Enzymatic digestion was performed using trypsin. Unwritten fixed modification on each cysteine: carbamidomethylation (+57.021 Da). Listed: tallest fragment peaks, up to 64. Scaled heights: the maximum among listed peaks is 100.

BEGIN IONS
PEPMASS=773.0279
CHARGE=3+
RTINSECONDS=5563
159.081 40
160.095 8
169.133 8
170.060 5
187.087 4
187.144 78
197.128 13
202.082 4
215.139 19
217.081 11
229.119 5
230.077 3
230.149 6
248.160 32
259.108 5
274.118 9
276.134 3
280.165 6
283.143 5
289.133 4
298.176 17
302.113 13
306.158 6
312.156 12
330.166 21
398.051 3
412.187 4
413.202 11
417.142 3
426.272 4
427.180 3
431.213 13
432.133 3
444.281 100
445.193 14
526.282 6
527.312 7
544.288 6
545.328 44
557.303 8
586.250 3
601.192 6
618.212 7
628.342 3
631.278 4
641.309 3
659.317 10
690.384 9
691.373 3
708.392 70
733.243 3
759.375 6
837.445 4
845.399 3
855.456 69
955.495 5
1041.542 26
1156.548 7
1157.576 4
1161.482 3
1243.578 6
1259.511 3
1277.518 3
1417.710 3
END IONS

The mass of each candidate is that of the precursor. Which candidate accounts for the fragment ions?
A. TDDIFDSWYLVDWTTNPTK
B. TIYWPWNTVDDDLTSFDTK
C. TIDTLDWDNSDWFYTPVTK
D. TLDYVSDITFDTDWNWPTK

Choice C, TIDTLDWDNSDWFYTPVTK.

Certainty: confident
Labelled peaks: {"a2": 187.14, "b2-H2O": 197.13, "internal NS": 202.08, "b2": 215.14, "internal DT": 217.08, "internal ID": 229.12, "internal DN": 230.08, "y2-H2O": 230.15, "y2": 248.16, "internal DW-CO": 274.12, "internal TPV-H2O": 280.17, "internal TPV": 298.18, "internal DW": 302.11, "b3-H2O": 312.16, "b3": 330.17, "internal FYT": 412.19, "b4-H2O": 413.20, "internal DWD": 417.14, "y4-H2O": 426.27, "b4": 431.21, "internal DNSD": 432.13, "y4": 444.28, "internal DTLD": 445.19, "b5-H2O": 526.28, "y5-H2O": 527.31, "b5": 544.29, "y5": 545.33, "b6-H2O": 641.31, "b6": 659.32, "y6-H2O": 690.38, "y6-NH3": 691.37, "y6": 708.39, "y7-H2O": 837.45, "b7": 845.40, "y7": 855.46, "y8": 1041.54, "y9": 1156.55, "y10": 1243.58, "b11-NH3": 1259.51}